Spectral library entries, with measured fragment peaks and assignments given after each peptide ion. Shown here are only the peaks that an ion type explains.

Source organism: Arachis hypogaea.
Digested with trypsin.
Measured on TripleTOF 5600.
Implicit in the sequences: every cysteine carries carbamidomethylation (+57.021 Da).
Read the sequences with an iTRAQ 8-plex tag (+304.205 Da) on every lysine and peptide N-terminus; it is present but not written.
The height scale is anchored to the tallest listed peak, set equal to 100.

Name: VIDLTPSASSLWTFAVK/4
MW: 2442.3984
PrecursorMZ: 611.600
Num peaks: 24
157.096 8 internal PS-CO
159.073 4 internal SA
159.091 30 imm(W)
167.080 8 internal PS-H2O
185.091 7 internal PS
215.136 7 internal LT
229.118 10 internal ID
238.117 12 internal PSA-H2O
256.127 7 internal PSA
305.208 4 cleaved tag
343.160 7 internal PSAS
376.277 10 a1
404.277 90 b1
451.315 57 y1
517.360 18 b2
550.379 22 y2
621.422 18 y3
632.385 100 b3
745.464 21 b4
768.494 8 y4
828.505 6 b5-H2O
846.517 28 b5
869.526 7 y5
1055.610 4 y6
Certainty: confident

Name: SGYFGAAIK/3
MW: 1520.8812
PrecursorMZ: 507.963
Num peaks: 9
136.074 18 imm(Y)
305.210 61 cleaved tag
392.251 7 b1
449.264 10 b2
451.314 100 y1
564.400 18 y2
612.331 29 b3
816.416 28 b5
887.447 10 b6
Certainty: confident

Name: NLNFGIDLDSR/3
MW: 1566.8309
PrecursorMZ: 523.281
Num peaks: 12
175.122 38 y1
262.151 62 y2
391.260 12 a1
419.251 100 b1
490.254 20 y4
504.343 29 a2
532.333 44 b2
605.286 42 y5
646.375 28 b3
775.391 17 y7
776.411 11 b4-NH3
922.445 10 y8
Certainty: confident

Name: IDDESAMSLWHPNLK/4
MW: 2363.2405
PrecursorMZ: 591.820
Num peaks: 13
110.073 84 imm(H)
159.092 18 imm(W)
305.210 11 cleaved tag
418.295 42 b1
451.317 100 y1
533.322 45 b2
564.400 49 y2
648.342 27 b3
715.391 8 y9^2+
775.493 50 y4
777.398 8 b4
846.408 17 b5-H2O
1298.757 7 y8
Certainty: confident